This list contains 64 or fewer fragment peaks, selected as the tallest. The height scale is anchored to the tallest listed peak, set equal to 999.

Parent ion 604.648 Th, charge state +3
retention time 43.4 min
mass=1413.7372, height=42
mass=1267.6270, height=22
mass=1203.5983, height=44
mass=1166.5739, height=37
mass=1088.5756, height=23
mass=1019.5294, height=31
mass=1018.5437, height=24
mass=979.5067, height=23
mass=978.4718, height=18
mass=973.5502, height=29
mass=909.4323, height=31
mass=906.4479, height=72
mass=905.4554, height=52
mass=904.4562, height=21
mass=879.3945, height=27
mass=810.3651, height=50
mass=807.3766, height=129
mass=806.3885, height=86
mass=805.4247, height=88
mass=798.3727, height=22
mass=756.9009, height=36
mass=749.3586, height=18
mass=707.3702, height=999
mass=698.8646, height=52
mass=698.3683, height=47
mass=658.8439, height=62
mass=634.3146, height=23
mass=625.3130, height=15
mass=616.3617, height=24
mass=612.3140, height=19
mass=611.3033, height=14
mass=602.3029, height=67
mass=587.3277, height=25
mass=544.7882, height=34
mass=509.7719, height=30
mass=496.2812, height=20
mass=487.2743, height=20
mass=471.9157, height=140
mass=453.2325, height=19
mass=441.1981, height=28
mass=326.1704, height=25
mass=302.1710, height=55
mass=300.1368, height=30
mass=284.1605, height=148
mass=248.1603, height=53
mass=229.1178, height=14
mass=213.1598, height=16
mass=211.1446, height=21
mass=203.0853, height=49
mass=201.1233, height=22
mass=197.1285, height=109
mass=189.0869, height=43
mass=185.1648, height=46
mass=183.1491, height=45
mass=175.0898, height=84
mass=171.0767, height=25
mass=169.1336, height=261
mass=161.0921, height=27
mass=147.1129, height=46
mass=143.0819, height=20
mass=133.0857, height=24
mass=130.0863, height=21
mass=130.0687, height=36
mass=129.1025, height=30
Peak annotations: 129.1025 y1-18, 130.0863 y1-17, 147.1129 y1, 169.1336 int PV-28, 175.0898 a2, 183.1491 int PL-28, 197.1285 int PV, 201.1233 int SL, 203.0853 b2, 211.1446 int PL, 229.1178 int LD, 248.1603 y2, 284.1605 int SLT-18, 300.1368 b3, 302.1710 int SLT, 326.1704 int PLD, 441.1981 int PLDD, 487.2743 y9^2+, 544.7882 y10^2+, 602.3029 y11^2+, 616.3617 y6, 658.8439 y12^2+, 698.3683 y13-18^2+, 698.8646 y13-17^2+, 707.3702 y13^2+, 756.9009 y14^2+, 805.4247 y15^2+, 973.5502 y9, 1088.5756 y10, 1203.5983 y11, 1413.7372 y13
Best candidate: MAPVPLDDSNRPASLTK
Est. probability: 99%
Chemical formula: C77H130N22O26S
Precursor neutral mass: 1810.922 Da
Stretches of unproven order: M1-A2, S9-R11, P12-L15

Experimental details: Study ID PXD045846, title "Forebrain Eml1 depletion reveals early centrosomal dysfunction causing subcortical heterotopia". Species: Mus musculus. Protein digestion was performed with trypsin. Instrument: Q Exactive, HCD.